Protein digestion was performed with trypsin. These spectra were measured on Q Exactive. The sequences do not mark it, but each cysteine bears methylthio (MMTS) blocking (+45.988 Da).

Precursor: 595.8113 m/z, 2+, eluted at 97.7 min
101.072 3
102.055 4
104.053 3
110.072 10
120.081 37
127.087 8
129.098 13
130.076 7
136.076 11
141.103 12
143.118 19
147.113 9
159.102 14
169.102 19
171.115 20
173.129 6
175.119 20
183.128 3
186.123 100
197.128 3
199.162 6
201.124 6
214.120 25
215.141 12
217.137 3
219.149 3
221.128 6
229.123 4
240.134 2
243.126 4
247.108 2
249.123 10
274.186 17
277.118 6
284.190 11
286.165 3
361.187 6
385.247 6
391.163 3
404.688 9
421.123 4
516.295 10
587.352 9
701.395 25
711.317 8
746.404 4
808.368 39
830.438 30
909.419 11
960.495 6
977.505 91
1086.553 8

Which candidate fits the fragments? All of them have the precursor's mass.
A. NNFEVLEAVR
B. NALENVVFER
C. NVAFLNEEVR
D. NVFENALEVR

D; NVFENALEVR.

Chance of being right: 99%
What each peak is: 102.055 (imm(E)) | 120.081 (imm(F)) | 175.119 (y(1)+) | 186.123 (a(2)+) | 214.120 (b(2)+) | 249.123 (FE-CO internal) | 274.186 (y(2)+) | 277.118 (FE internal) | 361.187 (b(3)+) | 391.163 (FEN internal) | 587.352 (y(5)+) | 701.395 (y(6)+) | 830.438 (y(7)+) | 977.505 (y(8)+)